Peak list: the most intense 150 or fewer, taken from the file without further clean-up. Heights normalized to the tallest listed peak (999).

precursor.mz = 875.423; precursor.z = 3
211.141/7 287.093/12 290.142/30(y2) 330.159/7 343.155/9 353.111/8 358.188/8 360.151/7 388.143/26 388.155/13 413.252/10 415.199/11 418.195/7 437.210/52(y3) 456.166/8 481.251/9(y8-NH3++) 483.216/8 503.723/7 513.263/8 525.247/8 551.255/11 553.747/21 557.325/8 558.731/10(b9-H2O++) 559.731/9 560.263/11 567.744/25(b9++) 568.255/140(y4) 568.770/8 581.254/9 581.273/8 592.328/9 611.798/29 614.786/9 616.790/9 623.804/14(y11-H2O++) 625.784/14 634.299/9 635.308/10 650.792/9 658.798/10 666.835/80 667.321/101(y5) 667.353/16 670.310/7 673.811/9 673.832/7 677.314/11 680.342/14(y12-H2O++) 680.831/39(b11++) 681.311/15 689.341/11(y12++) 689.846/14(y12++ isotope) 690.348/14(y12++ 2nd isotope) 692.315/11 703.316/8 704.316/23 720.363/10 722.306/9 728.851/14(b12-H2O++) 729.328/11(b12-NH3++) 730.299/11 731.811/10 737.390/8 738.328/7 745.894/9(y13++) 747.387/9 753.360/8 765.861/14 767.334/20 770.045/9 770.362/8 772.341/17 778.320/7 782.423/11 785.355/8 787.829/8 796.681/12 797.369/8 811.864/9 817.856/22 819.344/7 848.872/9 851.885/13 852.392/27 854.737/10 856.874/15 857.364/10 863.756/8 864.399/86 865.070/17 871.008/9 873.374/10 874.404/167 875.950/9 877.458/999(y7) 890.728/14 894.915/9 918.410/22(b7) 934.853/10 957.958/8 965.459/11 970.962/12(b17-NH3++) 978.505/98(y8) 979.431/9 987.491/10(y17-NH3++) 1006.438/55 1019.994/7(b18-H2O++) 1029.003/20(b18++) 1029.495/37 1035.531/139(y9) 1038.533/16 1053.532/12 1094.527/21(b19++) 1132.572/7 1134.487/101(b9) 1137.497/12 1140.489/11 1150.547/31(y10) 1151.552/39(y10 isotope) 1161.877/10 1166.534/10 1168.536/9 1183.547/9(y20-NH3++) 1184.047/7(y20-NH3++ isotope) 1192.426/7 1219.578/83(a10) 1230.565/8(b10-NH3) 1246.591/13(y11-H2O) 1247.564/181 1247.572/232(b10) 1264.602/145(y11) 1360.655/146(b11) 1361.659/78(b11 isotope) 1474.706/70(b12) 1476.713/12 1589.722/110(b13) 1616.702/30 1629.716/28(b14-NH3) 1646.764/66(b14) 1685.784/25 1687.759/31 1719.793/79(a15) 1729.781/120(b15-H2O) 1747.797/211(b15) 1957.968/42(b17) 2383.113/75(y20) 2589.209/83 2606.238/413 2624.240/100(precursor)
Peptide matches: {"LQDYNHFSEIINDGTPIVMFDR": "near certain, 99%"}
Elemental formula: C117H174N30O37S | Calculated monoisotopic mass: 2623.2377 Da | Explained intensity: 62% | Cleavages seen: 13 of 21 | Protein match: Transcriptional regulator, LacI family (SAMN05444388_101313, A0A1M5G9C3) | Location: 133-154 | Protein's organism: Flavobacterium johnsoniae | Neutral mass: 2623.247 Da | Residues the ladder does not order: L1-Q2, D3-F7, S8-E9, P16-I17, D21-R22

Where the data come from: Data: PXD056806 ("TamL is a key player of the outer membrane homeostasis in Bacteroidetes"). The sample under study is from Flavobacterium johnsoniae. The sample: medium: CYE medium. For digestion, trypsin was used. Which instrument? timsTOF Pro.